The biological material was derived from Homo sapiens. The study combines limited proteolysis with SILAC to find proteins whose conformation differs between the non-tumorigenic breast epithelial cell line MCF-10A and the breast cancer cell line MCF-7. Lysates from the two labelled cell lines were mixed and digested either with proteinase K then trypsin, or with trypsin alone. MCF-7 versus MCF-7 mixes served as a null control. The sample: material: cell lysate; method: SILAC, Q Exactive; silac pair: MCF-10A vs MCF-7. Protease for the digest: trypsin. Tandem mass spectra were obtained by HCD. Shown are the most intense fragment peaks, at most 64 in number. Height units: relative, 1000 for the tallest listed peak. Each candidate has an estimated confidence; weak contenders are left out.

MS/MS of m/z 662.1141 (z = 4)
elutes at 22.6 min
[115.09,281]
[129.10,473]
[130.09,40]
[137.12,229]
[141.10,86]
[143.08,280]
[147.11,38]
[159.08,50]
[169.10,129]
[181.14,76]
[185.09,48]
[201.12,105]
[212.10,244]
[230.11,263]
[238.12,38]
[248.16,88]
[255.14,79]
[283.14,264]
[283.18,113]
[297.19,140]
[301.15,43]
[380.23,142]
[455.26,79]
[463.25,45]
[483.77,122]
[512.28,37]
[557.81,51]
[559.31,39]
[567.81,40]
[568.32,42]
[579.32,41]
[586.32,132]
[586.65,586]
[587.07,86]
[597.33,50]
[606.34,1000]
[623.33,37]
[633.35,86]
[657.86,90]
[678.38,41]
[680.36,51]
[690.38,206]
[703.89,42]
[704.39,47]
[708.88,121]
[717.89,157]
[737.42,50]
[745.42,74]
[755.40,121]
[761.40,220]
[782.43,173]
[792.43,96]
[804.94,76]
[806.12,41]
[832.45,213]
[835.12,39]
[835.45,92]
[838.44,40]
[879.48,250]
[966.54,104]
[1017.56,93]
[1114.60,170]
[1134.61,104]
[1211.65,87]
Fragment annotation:
115.09: a2
129.10: y1-H2O
130.09: y1-NH3
141.10: internal-AP-CO
143.08: b2
147.11: y1
159.08: internal-AS
169.10: internal-AP
212.10: b3-H2O
230.11: b3
248.16: y2
283.14: b4-H2O
283.18: internal-PGK
297.19: internal-PAK
301.15: b4
380.23: internal-PPGK
455.26: internal-PAKGT
463.25: y4
557.81: y12(2+)
579.32: b7-H2O
597.33: b7
606.34: y13(2+)
633.35: y6
657.86: precursor-NH3(4+)
690.38: y15(2+)
704.39: y7
708.88: b17-H2O(2+)
717.89: b17(2+)
755.40: b9
761.40: y8
782.43: y26(3+)
804.94: y18(2+)
806.12: y27(3+)
832.45: y9
835.12: y28(3+)
835.45: y28(3+) iso1
1017.56: y11
1114.60: y12
1211.65: y13
Sequence: AASAPAKGTPGKGATPAPPGKAGAVASQTK (prob. 0.99)
PTMs: none
Formula: C114H193N35O37
Cleavages seen: 17 of 29
Organism: Homo sapiens
Measured neutral mass: 2644.427 Da